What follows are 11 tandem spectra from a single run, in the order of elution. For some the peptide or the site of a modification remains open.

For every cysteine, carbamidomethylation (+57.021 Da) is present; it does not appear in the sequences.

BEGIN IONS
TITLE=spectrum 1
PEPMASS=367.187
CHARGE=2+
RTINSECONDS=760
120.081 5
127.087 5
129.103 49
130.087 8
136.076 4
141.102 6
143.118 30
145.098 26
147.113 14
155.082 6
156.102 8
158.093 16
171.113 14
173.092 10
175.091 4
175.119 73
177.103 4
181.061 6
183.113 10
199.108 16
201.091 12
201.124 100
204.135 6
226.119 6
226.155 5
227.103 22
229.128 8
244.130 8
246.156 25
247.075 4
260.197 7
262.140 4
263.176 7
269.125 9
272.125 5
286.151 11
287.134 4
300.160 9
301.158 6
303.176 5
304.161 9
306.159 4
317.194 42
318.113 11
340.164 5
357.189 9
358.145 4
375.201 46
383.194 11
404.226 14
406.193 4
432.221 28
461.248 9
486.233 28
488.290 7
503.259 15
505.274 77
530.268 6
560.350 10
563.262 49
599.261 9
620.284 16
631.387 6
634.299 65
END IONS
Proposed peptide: LGEMGAR (confidence 50%); IGEMGAR (confidence 50%)
Precursor neutral mass: 732.359 Da
Explained peaks, assuming the first: a2 = 143.118; y1-NH3 = 158.093; b2 = 171.113; y1 = 175.119; y2-NH3 = 229.128; y2 = 246.156; y3-NH3 = 286.151; b3 = 300.160; y3 = 303.176; int. GEM = 318.113; y5 = 563.262; y6 = 620.284

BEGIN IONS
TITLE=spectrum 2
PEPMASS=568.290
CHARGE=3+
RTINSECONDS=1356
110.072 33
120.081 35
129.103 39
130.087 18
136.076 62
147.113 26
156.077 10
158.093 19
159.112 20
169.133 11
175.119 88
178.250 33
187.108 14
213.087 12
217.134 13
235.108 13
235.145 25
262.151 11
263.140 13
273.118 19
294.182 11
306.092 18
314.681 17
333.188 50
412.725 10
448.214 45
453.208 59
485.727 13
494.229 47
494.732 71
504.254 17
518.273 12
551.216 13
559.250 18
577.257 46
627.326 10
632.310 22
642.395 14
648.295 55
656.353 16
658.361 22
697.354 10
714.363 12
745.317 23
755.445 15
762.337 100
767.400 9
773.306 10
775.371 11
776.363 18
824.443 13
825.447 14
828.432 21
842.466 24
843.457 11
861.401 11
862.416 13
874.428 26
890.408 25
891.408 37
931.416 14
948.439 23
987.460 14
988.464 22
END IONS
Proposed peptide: KHNLYVSVNAEDASR (confidence 99%)
Theoretical neutral mass: 1701.8434 Da; Bonds covered: 10 of 14; Precursor neutral mass: 1701.848 Da; Residues whose order the peaks leave open: K1-Y5
Explained peaks: imm(H) = 110.072; imm(Y) = 136.076; y1-NH3 = 158.093; int. VS-CO = 159.112; y1 = 175.119; int. VS = 187.108; int. YV-CO = 235.145; y2 = 262.151; int. YV = 263.140; y3 = 333.188; b7-H2O++ = 412.725; y4 = 448.214; y5-H2O = 559.250; y5 = 577.257; y6 = 648.295; b5 = 656.353; y7-NH3 = 745.317; y7 = 762.337; b7-H2O = 824.443; y8 = 861.401; y9-NH3 = 931.416; y9 = 948.439

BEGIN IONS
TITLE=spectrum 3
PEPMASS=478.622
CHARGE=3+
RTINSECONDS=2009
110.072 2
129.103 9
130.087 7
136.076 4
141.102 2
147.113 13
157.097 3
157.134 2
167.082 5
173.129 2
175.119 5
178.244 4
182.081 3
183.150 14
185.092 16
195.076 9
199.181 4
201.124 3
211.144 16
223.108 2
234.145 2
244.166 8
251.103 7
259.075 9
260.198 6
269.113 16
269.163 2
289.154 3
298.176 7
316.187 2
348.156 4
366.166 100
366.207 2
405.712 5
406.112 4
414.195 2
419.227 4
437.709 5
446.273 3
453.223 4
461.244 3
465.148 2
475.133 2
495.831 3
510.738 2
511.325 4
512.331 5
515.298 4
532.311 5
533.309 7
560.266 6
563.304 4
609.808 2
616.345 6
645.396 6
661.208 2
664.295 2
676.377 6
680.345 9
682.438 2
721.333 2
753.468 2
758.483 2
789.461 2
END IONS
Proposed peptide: KHPAEILLINASK (confidence 90%)
Theoretical neutral mass: 1432.8402 Da; Bonds covered: 7 of 12; Species: Moorella thermoacetica; Precursor neutral mass: 1432.844 Da; Residues whose order the peaks leave open: K1-E5, N10-A11
Explained peaks: imm(H) = 110.072; y1-H2O = 129.103; y1-NH3 = 130.087; y1 = 147.113; y2 = 234.145; y4 = 419.227; y5 = 532.311; b5 = 563.304; y6 = 645.396; b6 = 676.377; y7 = 758.483; b7 = 789.461

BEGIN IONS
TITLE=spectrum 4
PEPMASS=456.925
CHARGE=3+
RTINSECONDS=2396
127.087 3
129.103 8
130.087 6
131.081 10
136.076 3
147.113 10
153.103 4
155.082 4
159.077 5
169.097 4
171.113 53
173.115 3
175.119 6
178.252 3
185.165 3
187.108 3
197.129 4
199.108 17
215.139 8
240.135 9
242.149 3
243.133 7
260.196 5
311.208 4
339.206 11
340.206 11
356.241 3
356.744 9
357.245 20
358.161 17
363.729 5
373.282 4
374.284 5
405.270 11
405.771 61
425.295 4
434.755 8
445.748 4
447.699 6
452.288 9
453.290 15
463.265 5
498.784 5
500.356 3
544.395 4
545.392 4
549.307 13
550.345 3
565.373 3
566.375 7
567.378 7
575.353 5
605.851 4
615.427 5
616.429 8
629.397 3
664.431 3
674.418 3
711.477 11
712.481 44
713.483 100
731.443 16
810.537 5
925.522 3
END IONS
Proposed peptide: SAITAGHGVSLLSR (confidence 90%)
Theoretical neutral mass: 1367.7521 Da; Bonds covered: 9 of 13; Precursor neutral mass: 1367.753 Da; Residues whose order the peaks leave open: S1-A2, S10-S13
Explained peaks: a2 = 131.081; b2 = 159.077; y1 = 175.119; y8++ = 434.755; y9++ = 463.265; y10++ = 498.784; y11++ = 549.307; y5 = 575.353; y12++ = 605.851; y6 = 674.418; y7 = 731.443; y9 = 925.522

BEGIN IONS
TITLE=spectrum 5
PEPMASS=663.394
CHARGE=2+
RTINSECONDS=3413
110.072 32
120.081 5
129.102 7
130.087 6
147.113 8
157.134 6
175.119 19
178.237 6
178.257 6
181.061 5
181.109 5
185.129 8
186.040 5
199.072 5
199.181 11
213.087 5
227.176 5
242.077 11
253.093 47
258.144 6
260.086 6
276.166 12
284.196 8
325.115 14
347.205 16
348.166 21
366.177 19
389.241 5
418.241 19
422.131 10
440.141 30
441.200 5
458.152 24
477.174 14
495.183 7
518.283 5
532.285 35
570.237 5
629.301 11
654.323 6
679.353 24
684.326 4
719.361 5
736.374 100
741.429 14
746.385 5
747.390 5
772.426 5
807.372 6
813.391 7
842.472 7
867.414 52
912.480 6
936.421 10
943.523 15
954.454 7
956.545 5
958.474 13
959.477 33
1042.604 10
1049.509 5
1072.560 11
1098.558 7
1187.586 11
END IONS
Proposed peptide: ALVVTTPEVAAVR (confidence 90%)
Theoretical neutral mass: 1324.7715 Da; Bonds covered: 6 of 12; Precursor neutral mass: 1324.773 Da; Residues whose order the peaks leave open: A1-L2, P7-V12
Explained peaks: a2 = 157.134; y1 = 175.119; b2 = 185.129; b3 = 284.196; y7 = 741.429; y8 = 842.472; y9 = 943.523; y10 = 1042.604
Likely also present: HDIPDLDELEK (2+, m/z 662.33): y1 = 147.113; b2 = 253.093; b3 = 366.177; y3 = 389.241; y4 = 518.283; y8 = 958.474

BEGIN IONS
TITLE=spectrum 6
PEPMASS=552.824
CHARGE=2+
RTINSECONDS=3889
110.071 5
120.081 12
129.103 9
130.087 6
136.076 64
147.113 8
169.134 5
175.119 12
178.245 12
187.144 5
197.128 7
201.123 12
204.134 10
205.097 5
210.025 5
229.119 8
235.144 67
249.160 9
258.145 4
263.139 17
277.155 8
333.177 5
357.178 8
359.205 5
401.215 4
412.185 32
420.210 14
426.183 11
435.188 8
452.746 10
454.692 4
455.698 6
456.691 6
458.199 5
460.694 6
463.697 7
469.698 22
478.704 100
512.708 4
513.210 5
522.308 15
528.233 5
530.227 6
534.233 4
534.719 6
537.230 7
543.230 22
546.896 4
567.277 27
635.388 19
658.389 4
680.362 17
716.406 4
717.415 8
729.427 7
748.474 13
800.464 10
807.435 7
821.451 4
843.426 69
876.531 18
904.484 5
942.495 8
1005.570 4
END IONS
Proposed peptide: VEQIIFTVR (confidence 90%)
Theoretical neutral mass: 1103.6339 Da; Bonds covered: 6 of 8; Species: Moorella thermoacetica; Precursor neutral mass: 1103.633 Da; Residues whose order the peaks leave open: F6-V8
Explained peaks: imm(F) = 120.081; y1 = 175.119; a2 = 201.123; b2 = 229.119; b3 = 357.178; y4 = 522.308; y5 = 635.388; y6 = 748.474; y7 = 876.531; y8 = 1005.570
Likely also present: YVYLFSEGK (2+, m/z 553.28): y1 = 147.113; y2 = 204.134; b2 = 263.139; y3 = 333.177; y4 = 420.210; y5 = 567.277; y6 = 680.362; y7 = 843.426; y8 = 942.495

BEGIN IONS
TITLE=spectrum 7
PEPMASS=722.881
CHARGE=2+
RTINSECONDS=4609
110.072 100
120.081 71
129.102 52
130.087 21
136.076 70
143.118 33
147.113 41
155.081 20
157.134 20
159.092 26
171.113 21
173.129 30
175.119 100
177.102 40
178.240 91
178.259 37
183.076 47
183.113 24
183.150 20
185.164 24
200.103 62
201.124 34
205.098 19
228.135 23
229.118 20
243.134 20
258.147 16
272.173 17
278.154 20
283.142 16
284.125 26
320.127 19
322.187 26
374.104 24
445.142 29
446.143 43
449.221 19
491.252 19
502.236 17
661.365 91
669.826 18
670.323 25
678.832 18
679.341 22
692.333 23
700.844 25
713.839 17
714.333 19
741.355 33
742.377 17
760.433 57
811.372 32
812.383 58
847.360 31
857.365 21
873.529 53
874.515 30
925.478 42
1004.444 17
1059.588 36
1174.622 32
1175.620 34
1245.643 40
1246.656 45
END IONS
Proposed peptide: AQADWLVGINTTR (confidence 99%)
Theoretical neutral mass: 1443.7470 Da; Bonds covered: 6 of 12; Species: Moorella thermoacetica; Precursor neutral mass: 1443.747 Da; Residues whose order the peaks leave open: A1-Q2, W5-L6, G8-T12
Explained peaks: imm(W) = 159.092; y1 = 175.119; b2-NH3 = 183.076; b2 = 200.103; y6 = 661.365; y7 = 760.433; y9 = 1059.588; y10 = 1174.622; y10 isotope = 1175.620

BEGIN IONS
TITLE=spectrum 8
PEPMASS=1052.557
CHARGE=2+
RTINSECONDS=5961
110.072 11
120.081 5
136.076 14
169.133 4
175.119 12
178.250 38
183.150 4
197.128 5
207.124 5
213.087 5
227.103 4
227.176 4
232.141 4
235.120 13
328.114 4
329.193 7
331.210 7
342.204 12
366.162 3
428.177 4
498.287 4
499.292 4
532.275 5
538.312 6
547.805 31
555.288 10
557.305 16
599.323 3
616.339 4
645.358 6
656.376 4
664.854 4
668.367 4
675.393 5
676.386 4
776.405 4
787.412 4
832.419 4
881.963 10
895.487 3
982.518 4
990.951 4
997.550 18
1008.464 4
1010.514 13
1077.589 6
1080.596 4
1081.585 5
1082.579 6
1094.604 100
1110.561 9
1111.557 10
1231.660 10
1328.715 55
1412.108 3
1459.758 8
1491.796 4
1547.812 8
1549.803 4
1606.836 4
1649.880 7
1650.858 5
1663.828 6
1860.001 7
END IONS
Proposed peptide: LLDVGFMPHPPIMVPEVGR (confidence 99%)
Theoretical neutral mass: 2103.1009 Da; Bonds covered: 15 of 18; Precursor neutral mass: 2103.099 Da; Residues whose order the peaks leave open: P11-I12, P15-E16
Explained peaks: imm(H) = 110.072; imm(F) = 120.081; int. VP-CO = 169.133; y1 = 175.119; int. VP = 197.128; int. PH-CO = 207.124; int. PE = 227.103; b2 = 227.176; y2 = 232.141; int. PH = 235.120; y3 = 331.210; b3 = 342.204; int. MPH = 366.162; b5 = 498.287; y10++ = 547.805; y5 = 557.305; y11++ = 616.339; b6 = 645.358; y6 = 656.376; y12++ = 664.854; b7 = 776.405; y7 = 787.412; y15++ = 832.419; y16++ = 881.963; a9 = 982.518; y9 = 997.550; b9 = 1010.514; y10-NH3 = 1077.589; y10 = 1094.604; y11 = 1231.660; y12 = 1328.715; y13 = 1459.758; b14 = 1547.812; y14 = 1606.836; y15 = 1663.828

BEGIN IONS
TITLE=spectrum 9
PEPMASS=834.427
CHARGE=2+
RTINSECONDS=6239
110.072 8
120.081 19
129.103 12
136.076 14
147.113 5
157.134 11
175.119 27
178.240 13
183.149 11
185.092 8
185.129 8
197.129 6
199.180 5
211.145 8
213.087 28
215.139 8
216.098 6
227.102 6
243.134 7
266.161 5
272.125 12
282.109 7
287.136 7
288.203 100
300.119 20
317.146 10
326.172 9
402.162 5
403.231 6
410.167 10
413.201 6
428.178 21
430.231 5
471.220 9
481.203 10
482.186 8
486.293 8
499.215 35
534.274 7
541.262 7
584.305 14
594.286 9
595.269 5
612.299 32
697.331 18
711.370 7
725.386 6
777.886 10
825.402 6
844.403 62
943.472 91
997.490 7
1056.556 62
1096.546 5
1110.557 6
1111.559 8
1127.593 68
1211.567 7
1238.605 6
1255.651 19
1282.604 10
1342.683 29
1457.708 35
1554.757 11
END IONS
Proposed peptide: IPDSQAIVFYMDIR (confidence 99%)
Theoretical neutral mass: 1666.8389 Da; Bonds covered: 13 of 13; Precursor neutral mass: 1666.839 Da; Residues whose order the peaks leave open: none
Explained peaks: imm(F) = 120.081; imm(Y) = 136.076; int. AI-CO = 157.134; y1 = 175.119; a2 = 183.149; int. PD-CO = 185.092; int. AI = 185.129; b2 = 211.145; int. PD = 213.087; int. SQ = 216.098; int. PDS-H2O = 282.109; int. SQA = 287.136; y2 = 288.203; int. PDS = 300.119; b3 = 326.172; int. DSQA = 402.162; y3 = 403.231; b4 = 413.201; int. PDSQ = 428.178; int. PDSQA = 499.215; y4 = 534.274; b5 = 541.262; a6 = 584.305; b6-H2O = 594.286; b6-NH3 = 595.269; b6 = 612.299; y5 = 697.331; b7 = 725.386; y13++ = 777.886; y6 = 844.403; y7 = 943.472; y8 = 1056.556; y9-NH3 = 1110.557; y9-NH3 isotope = 1111.559; y9 = 1127.593; y10 = 1255.651; y11 = 1342.683; y12 = 1457.708; y13 = 1554.757

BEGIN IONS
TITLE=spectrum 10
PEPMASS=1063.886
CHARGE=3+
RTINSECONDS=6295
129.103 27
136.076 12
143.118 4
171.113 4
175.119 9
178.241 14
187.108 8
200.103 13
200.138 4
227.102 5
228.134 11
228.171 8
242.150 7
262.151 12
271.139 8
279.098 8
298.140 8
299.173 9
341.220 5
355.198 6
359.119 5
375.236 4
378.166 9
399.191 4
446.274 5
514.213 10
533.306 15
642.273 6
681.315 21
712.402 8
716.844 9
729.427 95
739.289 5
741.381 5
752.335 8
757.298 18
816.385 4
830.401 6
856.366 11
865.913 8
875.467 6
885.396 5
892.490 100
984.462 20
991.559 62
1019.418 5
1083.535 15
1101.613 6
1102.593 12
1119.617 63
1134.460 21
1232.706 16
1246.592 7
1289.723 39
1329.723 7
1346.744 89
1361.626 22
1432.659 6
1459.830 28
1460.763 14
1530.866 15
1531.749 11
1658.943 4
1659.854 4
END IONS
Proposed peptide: VKPEATDQDVYDVAQALGGLQVYPVSAISR (confidence 98%)
Theoretical neutral mass: 3188.6354 Da; Bonds covered: 20 of 29; Species: Moorella thermoacetica; Precursor neutral mass: 3188.636 Da; Residues whose order the peaks leave open: V1-K2, P3-D7, Q8-D9, V13-Q15, P24-V25
Explained peaks: imm(Y) = 136.076; int. VA-CO = 143.118; int. VA = 171.113; y1 = 175.119; int. VS = 187.108; int. AQ = 200.103; int. QV-CO = 200.138; int. PE = 227.102; int. QV = 228.134; b2 = 228.171; int. LQ = 242.150; y2 = 262.151; int. AQA = 271.139; int. YD = 279.098; int. PEA = 298.140; int. VAQ = 299.173; int. LQV = 341.220; int. KPE = 355.198; int. DQD = 359.119; y3 = 375.236; int. DVY = 378.166; int. PEAT = 399.191; y4 = 446.274; int. PEATD = 514.213; y5 = 533.306; int. PEATDQ = 642.273; b12++ = 681.315; y7-NH3 = 712.402; y7 = 729.427; b7 = 741.381; b15++ = 830.401; b16++ = 865.913; y8-NH3 = 875.467; y8 = 892.490; b9 = 984.462; y9 = 991.559; b10 = 1083.535; y10-H2O = 1101.613; y10-NH3 = 1102.593; y10 = 1119.617; y11 = 1232.706; b11 = 1246.592; y12 = 1289.723; y13-NH3 = 1329.723; y13 = 1346.744; b12 = 1361.626; y14 = 1459.830; y15 = 1530.866

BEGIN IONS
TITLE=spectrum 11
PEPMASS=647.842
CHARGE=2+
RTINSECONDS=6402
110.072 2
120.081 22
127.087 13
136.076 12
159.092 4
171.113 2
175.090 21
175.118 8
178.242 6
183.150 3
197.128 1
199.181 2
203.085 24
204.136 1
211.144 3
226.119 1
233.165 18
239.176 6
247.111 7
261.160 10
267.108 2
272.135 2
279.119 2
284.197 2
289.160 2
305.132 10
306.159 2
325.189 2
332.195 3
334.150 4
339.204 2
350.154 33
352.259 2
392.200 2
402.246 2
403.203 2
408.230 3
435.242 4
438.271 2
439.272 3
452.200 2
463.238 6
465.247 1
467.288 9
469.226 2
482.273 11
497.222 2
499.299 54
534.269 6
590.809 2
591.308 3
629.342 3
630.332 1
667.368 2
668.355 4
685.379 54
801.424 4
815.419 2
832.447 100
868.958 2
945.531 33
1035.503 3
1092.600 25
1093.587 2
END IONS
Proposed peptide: AMFIFWPLNR (confidence 99%)
Theoretical neutral mass: 1293.6692 Da; Bonds covered: 8 of 9; Precursor neutral mass: 1293.669 Da; Residues whose order the peaks leave open: A1-M2
Explained peaks: imm(F) = 120.081; imm(W) = 159.092; a2 = 175.090; y1 = 175.118; int. PL-CO = 183.150; b2 = 203.085; int. PL = 211.144; int. FI-CO = 233.165; int. FI = 261.160; y2-NH3 = 272.135; int. MF = 279.119; y2 = 289.160; int. PLN = 325.189; b3 = 350.154; int. MFI = 392.200; y3 = 402.246; int. FIF = 408.230; a4 = 435.242; b4 = 463.238; y4-NH3 = 482.273; y4 = 499.299; y5-NH3 = 668.355; y5 = 685.379; y6-NH3 = 815.419; y6 = 832.447; y7 = 945.531; y8 = 1092.600

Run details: Sample from Moorella thermoacetica ATCC 39073. Conditions of this sample: strain: ATCC 39073. The protein sample was treated with trypsin for digestion. Instrument: Orbitrap Fusion Lumos (fragmentation by HCD).